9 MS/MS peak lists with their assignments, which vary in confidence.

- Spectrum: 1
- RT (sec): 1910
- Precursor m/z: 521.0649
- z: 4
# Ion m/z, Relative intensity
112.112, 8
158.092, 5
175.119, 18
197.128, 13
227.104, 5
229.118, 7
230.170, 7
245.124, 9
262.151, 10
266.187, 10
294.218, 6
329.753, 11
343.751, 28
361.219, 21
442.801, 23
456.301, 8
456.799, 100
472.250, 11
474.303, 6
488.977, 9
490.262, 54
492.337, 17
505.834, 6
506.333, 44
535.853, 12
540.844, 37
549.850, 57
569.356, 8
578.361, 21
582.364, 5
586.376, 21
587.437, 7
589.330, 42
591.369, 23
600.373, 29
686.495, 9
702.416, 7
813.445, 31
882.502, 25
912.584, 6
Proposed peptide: unknown

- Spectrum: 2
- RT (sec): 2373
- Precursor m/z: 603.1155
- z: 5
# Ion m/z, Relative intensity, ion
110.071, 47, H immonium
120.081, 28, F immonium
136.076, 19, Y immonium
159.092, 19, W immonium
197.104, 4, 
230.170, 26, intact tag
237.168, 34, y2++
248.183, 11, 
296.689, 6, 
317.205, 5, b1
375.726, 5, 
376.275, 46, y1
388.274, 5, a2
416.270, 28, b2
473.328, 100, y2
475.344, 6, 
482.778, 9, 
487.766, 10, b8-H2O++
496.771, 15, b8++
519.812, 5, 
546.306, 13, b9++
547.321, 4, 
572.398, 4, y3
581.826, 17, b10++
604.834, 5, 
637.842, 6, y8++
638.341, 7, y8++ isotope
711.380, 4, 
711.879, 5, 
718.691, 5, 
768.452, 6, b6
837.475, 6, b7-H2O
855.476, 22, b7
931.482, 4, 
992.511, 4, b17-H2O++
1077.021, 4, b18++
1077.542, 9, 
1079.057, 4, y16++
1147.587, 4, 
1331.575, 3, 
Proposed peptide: (tmt)-SVPPSASHVAPTETFTYEWTVPK(tmt) and a sodium ion in place of a proton (+21.982 Da), position not fixed by the fragments
Assignment confidence: 90%
From protein: Ceruloplasmin (CP, P00450); Location: 501-523

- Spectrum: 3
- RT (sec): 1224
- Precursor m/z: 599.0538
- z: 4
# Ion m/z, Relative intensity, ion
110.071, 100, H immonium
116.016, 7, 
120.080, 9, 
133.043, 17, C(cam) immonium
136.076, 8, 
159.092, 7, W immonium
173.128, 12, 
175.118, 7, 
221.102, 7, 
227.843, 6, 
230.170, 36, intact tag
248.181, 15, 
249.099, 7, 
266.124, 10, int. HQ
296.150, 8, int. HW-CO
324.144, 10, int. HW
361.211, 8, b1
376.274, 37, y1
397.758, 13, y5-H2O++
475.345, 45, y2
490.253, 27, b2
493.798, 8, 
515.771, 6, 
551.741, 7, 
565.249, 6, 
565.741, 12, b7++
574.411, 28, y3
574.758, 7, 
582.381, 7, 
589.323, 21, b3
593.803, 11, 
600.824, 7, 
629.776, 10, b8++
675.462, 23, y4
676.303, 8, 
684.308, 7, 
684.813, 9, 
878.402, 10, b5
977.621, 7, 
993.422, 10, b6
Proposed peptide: (tmt)-MEVC(cam)EN(deam)HQHWHTVVK(tmt)
Assignment confidence: 95%
Error: +1.6 ppm; Share of listed intensity explained: 72%; Bonds covered: 11 of 14; From protein: Amyloid beta precursor like protein 2 (APLP2, Q06481); Location: 157-171

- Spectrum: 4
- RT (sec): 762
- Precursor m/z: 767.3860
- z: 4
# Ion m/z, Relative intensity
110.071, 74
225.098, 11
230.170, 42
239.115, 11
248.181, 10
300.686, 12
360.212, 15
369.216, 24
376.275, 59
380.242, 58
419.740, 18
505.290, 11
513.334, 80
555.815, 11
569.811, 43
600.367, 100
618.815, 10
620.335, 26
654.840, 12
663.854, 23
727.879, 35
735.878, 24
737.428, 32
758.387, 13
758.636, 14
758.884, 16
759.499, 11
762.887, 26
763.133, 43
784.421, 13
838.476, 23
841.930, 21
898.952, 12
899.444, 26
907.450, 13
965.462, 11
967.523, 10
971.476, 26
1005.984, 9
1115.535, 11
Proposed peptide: unidentified

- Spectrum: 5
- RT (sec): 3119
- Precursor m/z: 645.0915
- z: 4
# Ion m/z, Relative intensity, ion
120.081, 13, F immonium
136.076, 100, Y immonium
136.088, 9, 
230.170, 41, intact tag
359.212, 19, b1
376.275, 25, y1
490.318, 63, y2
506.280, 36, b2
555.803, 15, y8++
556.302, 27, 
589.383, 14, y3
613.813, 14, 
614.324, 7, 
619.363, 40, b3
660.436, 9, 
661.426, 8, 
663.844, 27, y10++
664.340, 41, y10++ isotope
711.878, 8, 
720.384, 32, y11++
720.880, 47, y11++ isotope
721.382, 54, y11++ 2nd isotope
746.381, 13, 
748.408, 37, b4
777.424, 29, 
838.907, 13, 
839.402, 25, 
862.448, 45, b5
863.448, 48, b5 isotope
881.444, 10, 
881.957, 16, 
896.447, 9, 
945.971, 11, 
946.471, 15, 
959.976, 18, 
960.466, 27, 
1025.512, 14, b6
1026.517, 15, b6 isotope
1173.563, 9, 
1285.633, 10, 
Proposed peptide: (tmt)-EFLENYLLTDEGLEAVNK(tmt) plus a sodium ion in place of a proton (+21.982 Da), site not determined
Assignment confidence: 90%
From protein: Maltose/maltodextrin-binding periplasmic protein (malE, P0AEX9); Location: 304-321

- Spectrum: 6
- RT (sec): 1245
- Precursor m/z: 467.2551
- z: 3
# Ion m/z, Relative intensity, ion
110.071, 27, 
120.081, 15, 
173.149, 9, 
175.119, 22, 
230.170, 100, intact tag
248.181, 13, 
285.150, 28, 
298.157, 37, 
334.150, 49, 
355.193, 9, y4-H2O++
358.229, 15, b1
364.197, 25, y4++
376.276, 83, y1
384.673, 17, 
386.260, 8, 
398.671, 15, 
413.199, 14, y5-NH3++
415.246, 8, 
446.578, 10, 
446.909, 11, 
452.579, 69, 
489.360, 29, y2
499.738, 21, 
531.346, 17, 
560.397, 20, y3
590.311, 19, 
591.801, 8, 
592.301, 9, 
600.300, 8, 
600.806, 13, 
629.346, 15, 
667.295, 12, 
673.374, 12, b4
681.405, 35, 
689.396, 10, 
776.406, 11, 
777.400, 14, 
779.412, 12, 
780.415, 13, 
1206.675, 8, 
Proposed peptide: (tmt)-QTVDEALK(tmt) and a calcium ion in place of two protons (+37.947 Da), position not fixed by the fragments
Assignment confidence: 90%
From protein: Maltose/maltodextrin-binding periplasmic protein (malE, P0AEX9); Location: 381-388

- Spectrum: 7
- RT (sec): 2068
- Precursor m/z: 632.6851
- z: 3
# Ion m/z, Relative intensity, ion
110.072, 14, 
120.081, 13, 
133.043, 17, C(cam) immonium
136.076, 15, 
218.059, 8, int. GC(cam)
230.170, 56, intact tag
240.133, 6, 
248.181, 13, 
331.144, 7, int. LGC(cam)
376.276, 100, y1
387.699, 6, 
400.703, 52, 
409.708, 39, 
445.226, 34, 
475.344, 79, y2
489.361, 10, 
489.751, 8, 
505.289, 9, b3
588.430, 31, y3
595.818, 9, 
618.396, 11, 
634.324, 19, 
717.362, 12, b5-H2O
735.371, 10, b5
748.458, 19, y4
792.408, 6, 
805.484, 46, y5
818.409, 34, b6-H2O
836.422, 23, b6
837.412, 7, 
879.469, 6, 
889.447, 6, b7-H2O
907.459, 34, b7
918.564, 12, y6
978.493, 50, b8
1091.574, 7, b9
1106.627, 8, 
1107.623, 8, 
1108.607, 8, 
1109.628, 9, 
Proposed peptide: (tmt)-STSE(me)STAALGC(cam)LVK(tmt)
Assignment confidence: 40%

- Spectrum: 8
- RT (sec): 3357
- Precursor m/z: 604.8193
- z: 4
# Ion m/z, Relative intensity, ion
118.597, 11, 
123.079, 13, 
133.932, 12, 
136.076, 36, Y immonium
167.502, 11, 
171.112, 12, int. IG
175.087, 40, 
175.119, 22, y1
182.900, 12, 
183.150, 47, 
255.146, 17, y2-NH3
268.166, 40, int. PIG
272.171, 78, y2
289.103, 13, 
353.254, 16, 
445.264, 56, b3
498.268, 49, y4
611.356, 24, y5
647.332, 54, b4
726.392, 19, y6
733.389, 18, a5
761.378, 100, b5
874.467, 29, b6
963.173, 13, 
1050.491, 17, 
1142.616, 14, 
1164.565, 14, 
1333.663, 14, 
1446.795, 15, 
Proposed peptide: (tmt)-SAGW(ox)NIPIGLLYC(cam)DLPEPR
Assignment confidence: 90%
Error: +0.9 ppm; Share of listed intensity explained: 68%; Bonds covered: 9 of 18; From protein: Serotransferrin (TF, P02787); Location: 144-162

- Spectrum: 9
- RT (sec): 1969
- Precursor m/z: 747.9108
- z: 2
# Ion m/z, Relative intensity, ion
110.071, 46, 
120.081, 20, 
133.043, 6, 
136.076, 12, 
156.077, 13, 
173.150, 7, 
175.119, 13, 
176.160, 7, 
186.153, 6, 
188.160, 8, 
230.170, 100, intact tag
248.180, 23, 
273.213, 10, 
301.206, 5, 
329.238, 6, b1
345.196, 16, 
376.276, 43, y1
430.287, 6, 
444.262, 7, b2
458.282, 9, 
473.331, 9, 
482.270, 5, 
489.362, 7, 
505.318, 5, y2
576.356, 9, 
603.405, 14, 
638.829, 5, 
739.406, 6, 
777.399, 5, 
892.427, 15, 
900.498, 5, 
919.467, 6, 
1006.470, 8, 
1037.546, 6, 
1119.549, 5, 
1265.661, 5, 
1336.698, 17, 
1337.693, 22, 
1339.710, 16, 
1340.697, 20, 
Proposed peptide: (tmt)-VDGALC(pam)MEK(tmt)
Assignment confidence: 35%

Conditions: Sample origin: Homo sapiens. Sample details: material: vitreous humor. The protein sample was treated with trypsin for digestion. The instrument was Orbitrap Exploris 480, and the fragmentation method was HCD.